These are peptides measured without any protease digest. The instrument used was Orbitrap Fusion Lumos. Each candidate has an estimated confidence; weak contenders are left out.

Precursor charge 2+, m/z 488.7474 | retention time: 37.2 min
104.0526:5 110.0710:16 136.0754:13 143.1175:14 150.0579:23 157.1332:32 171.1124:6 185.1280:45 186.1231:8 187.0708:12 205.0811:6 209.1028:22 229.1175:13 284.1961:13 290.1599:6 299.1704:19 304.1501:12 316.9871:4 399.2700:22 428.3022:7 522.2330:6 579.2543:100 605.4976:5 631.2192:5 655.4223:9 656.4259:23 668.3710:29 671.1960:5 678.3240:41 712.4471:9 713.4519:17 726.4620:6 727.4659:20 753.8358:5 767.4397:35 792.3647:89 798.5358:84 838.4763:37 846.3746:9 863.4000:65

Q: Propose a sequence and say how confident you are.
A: IANVGSREM
Reliability: near certain
Other candidates: none close

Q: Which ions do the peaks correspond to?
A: 150.06 (y1 +M), 522.23 (y4 +SRE), 579.25 (y5 +G), 678.32 (y6 +V), 792.36 (y7 +N), 863.40 (y8 +A), 185.13 (b2 +IA), 299.17 (b3 +N), 846.37 (y8-NH3), 157.13 (a2), 104.05 (M immonium)